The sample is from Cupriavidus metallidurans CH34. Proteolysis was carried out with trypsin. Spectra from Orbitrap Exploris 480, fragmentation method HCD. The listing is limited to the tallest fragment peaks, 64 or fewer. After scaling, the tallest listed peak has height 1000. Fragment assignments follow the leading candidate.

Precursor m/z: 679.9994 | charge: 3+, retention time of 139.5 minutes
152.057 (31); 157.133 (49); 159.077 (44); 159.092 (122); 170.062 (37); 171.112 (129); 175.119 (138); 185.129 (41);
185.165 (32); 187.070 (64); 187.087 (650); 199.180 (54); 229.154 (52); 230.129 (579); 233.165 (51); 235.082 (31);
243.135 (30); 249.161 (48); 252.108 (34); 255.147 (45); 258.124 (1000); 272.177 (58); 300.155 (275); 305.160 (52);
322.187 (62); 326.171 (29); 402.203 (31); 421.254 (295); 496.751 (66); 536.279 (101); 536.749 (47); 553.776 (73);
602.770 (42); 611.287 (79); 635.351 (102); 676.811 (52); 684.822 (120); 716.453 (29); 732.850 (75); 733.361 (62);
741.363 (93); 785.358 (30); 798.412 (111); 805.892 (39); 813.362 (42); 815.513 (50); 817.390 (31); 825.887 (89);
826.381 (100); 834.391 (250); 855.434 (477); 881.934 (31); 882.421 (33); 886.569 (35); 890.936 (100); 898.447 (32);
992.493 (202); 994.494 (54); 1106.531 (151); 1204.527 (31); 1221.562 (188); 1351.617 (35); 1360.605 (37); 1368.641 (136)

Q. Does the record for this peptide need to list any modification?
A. Negative.

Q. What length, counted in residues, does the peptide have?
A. Number of residues: 17.

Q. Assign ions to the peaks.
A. 258.124 b2, 230.129 a2, 855.434 y7, 421.254 y3, 300.155 internal-IGE, 834.391 y14++, 992.493 y8, 1221.562 y10, 1106.531 y9, 175.119 y1, 1368.641 y11, 171.112 internal-IG, 159.092 W immonium, 684.822 y11++, 798.412 y6, 635.351 y5, 536.279 y4, 890.936 y15++, 826.381 y14-NH3++ 13C, 741.363 y12++, 825.887 y14-NH3++, 611.287 y10++, 732.850 y12-NH3++, 553.776 y9++, 496.751 y8++, 187.070 internal-GE, 322.187 y2, 305.160 y2-NH3, 159.077 internal-GE-CO, 602.770 y10-NH3++, 1351.617 y11-NH3, 252.108 internal-NH, 882.421 y15-NH3++, 1204.527 y10-NH3, 881.934 y15-H2O++, 243.135 internal-EL

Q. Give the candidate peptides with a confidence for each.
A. {"AWIGELFDNHGYVDVFR": "almost certain, 99%"}